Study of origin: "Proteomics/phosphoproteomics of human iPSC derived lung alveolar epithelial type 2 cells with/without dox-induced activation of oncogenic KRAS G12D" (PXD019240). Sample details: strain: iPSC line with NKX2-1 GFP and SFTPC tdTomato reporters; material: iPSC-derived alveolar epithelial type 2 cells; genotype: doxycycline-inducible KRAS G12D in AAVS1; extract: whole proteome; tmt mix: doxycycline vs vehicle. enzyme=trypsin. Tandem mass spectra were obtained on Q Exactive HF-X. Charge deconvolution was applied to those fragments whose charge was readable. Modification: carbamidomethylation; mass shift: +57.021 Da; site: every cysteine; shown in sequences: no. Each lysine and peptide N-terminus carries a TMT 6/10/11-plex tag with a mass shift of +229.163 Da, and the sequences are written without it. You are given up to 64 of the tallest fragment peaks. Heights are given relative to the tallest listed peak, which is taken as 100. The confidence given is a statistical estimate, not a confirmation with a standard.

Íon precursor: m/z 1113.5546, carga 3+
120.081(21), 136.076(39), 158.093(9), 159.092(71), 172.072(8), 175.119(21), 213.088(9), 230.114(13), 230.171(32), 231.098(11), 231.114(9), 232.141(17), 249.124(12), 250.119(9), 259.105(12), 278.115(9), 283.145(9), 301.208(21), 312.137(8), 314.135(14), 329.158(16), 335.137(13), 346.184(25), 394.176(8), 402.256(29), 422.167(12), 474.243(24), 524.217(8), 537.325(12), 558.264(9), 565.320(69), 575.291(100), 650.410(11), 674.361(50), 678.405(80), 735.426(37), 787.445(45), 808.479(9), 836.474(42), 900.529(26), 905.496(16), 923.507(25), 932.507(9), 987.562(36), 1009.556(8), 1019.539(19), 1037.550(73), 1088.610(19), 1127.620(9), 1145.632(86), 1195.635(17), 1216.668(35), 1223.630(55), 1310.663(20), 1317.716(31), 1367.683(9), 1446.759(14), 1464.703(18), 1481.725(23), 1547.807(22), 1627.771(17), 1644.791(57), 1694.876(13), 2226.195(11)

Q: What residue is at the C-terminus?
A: Arginine (R)

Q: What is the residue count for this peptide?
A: 29 residues long.

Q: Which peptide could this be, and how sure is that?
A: ATYIGTSNWSGNYFTETAGTSLLVTQNGR
ID confidence: 99%

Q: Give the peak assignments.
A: 120.081 is imm(F); 136.076 is imm(Y); 158.093 is y1-NH3+; 159.092 is imm(W); 172.072 is int(GN); 175.119 is y1+; 213.088 is int(TE-H2O); 230.114 is int(TQ); 230.171 is cleaved tag; 231.098 is int(TE); 231.114 is int(FT-H2O); 232.141 is y2+; 249.124 is int(FT); 250.119 is int(NY-CO); 259.105 is int(SGN); 278.115 is int(NY); 301.208 is b1+; 329.158 is y3-NH3+; 335.137 is int(GNY); 346.184 is y3+; 402.256 is b2+; 422.167 is int(SGNY); 474.243 is y4+; 537.325 is a3+; 558.264 is y5-NH3+; 565.320 is b3+; 575.291 is y5+; 650.410 is a4+; 674.361 is y6+; 678.405 is b4+; 735.426 is b5+; 787.445 is y7+; 808.479 is a6+; 836.474 is b6+; 900.529 is y8+; 905.496 is b7-H2O+; 923.507 is b7+; 987.562 is y9+; 1009.556 is a8+; 1019.539 is b8-H2O+; 1037.550 is b8+; 1088.610 is y10+; 1127.620 is y11-H2O+; 1145.632 is y11+; 1195.635 is a9+; 1216.668 is y12+; 1223.630 is b9+; 1310.663 is b10+; 1317.716 is y13+; 1367.683 is b11+; 1446.759 is y14+; 1464.703 is b12-NH3+; 1481.725 is b12+; 1547.807 is y15+; 1627.771 is b13-NH3+; 1644.791 is b13+; 1694.876 is y16+

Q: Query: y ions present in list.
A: y1, y2, y3, y4, y5, y6, y7, y8, y9, y10, y11, y12, y13, y14, y15 and y16.

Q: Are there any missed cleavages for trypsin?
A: No site was missed.

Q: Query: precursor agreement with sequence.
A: Referenced to the computed m/z of 1113.5545, the error is +0.1 ppm.